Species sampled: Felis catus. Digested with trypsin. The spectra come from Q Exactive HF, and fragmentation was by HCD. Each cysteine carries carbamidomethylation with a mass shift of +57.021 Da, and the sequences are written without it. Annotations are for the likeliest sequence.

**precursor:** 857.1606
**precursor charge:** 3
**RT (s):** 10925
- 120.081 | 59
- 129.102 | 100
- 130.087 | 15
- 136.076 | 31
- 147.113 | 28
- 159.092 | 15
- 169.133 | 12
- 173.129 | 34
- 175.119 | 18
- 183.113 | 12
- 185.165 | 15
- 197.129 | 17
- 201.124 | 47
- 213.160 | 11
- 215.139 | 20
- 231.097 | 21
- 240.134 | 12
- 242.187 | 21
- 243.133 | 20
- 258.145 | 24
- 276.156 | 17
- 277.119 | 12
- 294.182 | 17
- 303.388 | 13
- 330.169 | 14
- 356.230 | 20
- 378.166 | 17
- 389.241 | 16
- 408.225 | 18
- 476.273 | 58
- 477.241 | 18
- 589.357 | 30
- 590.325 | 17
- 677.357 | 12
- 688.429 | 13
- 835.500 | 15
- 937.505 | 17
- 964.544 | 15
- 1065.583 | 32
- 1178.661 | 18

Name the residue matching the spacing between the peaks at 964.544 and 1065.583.
The residue mass of threonine (T) is 101.048, which matches the gap of 101.039.

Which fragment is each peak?
y1 147.113, y2 276.156, y3 389.241, y4 476.273, y5 589.357, y6 688.429, y7 835.500, y8 964.544, y9 1065.583, y10 1178.661, b2 242.187, b3 356.230, y1-H2O 129.102, y1-NH3 130.087, y2-H2O 258.145, int PV-CO 169.133, int SL-CO 173.129, int SL-H2O 183.113, int VL-CO 185.165, int PV 197.129, int SL 201.124, int VL 213.160, int LT 215.139, int TE 231.097, int LE 243.133, int EF 277.119, int PPV 294.182, int SLE 330.169, int TEF 378.166, int NPPV 408.225, imm. F 120.081

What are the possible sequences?
LKNPPVNSLSLEVLTEFVISLEK (confidence 99%)

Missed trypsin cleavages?
1 found, after K2.